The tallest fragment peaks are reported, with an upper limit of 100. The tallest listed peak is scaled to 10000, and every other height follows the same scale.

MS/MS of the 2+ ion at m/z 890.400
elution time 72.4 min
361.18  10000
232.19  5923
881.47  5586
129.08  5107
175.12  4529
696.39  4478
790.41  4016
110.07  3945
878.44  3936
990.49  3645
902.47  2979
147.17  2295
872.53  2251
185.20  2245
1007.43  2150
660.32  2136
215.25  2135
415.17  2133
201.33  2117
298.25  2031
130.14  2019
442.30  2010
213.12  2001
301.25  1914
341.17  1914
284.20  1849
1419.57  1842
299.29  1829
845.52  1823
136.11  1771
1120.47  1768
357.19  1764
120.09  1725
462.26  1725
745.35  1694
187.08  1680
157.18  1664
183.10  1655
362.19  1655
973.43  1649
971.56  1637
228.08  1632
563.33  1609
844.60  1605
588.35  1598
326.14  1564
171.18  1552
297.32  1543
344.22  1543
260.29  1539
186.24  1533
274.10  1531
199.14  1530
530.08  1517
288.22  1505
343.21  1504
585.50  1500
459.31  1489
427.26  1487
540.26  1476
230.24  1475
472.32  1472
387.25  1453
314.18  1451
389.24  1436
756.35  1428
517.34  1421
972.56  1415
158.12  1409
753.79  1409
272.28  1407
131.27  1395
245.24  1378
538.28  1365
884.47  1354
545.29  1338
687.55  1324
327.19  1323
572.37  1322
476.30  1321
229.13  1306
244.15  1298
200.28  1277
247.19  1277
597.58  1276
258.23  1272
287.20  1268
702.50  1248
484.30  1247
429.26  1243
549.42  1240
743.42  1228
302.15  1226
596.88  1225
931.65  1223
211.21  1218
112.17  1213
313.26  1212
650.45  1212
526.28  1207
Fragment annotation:
y1: 175.12
y2: 232.19
y4: 476.30
y7: 878.44
y8: 1007.43
y9: 1120.47
y11^2: 696.39
b2: 274.10
b3: 389.24
b4: 545.29
b5: 660.32
b7: 902.47
b8: 973.43
b11: 1419.57
y1-H2O: 157.18
y3-H2O: 343.21
y3-NH3: 344.22
y6-NH3: 790.41
y8-NH3: 990.49
b6-NH3: 756.35
b7-H2O: 884.47
a4: 517.34
a6: 745.35
y3 or a3: 361.18
prec-H2O^2: 881.47
Ranked matches:
1. LC[Carbamidomethyl]DRDIEAW[Dioxidation]LDEGR: probable, 90%
PTMs: carbamidomethylation on C2 and dioxidation on W9
Formula: C73H114N22O28S
Share of listed intensity explained: 37%
Measured neutral mass: 1778.785 Da

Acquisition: The sample is from Salmonella phage SPN3US. Experimental condition: material: cells; medium: M9CA medium with glucose. Cleavage enzyme: trypsin. Mass spectrometer: Orbitrap Fusion Lumos. The fragment scans are low resolution (about ±0.5 m/z).